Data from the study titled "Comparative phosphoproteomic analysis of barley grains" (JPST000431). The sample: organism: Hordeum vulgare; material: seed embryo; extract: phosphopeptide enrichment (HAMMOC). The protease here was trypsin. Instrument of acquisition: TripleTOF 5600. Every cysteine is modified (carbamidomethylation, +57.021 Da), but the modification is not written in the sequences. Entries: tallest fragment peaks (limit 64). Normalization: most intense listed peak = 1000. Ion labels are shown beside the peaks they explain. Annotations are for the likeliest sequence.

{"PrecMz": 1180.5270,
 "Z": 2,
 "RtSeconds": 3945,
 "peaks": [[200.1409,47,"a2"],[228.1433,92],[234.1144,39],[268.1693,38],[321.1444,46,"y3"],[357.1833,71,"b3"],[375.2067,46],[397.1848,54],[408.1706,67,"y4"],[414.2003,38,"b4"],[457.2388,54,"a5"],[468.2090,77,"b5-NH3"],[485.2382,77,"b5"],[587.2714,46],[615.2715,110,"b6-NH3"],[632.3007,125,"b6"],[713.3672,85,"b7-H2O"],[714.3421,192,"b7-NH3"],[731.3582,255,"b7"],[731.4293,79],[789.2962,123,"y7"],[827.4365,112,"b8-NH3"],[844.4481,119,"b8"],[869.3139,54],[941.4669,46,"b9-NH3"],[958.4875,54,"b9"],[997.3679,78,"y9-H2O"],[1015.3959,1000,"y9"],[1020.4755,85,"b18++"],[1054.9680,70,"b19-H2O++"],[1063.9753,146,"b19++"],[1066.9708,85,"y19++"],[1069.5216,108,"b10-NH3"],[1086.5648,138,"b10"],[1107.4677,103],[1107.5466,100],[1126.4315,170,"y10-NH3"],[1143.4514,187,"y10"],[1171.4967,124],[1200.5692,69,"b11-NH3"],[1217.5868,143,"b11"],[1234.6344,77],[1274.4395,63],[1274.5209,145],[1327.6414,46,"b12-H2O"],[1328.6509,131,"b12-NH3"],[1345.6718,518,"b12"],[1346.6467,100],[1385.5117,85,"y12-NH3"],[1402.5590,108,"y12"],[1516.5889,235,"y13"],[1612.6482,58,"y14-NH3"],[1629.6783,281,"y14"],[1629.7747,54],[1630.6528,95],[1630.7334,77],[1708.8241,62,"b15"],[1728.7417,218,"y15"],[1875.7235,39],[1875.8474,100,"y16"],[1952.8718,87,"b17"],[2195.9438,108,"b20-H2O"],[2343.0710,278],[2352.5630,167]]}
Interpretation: NLEGAFVLNQMQPEHDESSSQ
Assignment confidence: secure
PTMs: none
Molecular formula: C98H150N28O38S
Error: +0.3 ppm
Intensity explained: 76%
Backbone bonds with an ion: 16 of 20